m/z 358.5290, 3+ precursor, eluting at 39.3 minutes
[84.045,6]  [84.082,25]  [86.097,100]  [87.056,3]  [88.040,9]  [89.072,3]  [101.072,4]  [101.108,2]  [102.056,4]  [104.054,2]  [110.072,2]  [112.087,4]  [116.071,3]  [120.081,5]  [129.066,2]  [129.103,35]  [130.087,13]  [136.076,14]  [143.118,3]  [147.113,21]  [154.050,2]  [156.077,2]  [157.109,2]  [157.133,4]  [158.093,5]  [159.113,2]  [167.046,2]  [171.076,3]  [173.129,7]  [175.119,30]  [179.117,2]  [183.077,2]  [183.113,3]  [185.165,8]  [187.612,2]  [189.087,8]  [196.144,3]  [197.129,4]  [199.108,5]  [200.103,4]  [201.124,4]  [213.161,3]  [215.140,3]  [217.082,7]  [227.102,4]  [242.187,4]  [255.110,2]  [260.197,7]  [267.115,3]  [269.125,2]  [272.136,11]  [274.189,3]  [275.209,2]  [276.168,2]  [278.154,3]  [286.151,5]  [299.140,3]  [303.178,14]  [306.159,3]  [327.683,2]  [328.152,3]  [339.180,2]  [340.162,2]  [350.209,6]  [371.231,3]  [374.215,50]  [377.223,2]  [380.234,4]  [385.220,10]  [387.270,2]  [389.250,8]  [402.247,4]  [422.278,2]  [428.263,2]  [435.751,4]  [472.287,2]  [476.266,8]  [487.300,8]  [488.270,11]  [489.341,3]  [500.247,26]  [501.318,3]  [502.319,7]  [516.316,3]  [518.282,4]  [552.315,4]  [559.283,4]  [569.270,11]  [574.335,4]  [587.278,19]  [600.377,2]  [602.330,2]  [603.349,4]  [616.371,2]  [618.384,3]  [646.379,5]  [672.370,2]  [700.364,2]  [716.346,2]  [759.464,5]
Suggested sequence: RDIDSLAQR
Match confidence: 99%
Modified residues: none
Molecular formula: C43H76N16O16
Share of listed intensity explained: 50%
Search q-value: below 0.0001
From protein: Protein ERGIC-53 (Lman1, Q9D0F3)
Protein positions: 455-463
Organism: Mus musculus
Observed mass: 1072.565 Da
Order not shown by the fragments: R1-D2
Marked peaks: 86.097 [imm(L/I)], 374.215 [y3], 175.119 [y1], 500.247 [b4], 587.278 [b5], 303.178 [y2], 272.136 [b2], 569.270 [b5-H2O], 385.220 [b3], 88.040 [imm(D)], 487.300 [y4], 173.129 [int(SL-CO)], 84.045 [imm(Q-NH3)], 286.151 [y2-NH3], 158.093 [y1-NH3], 101.072 [imm(Q)], 201.124 [int(SL)], 574.335 [y5], 112.087 [imm(R-NH3)], 200.103 [int(AQ)], 559.283 [a5], 183.113 [int(SL-H2O)], 187.612 [y3(2+)], 672.370 [a6], 157.109 [y1-H2O], 700.364 [b6], 255.110 [b2-NH3]

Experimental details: The sample is from Mus musculus. Sample conditions: strain: A20; tumor type: B cell lymphoma; extract: membrane-enriched fraction. For digestion, trypsin was used. Instrument: Q Exactive, HCD.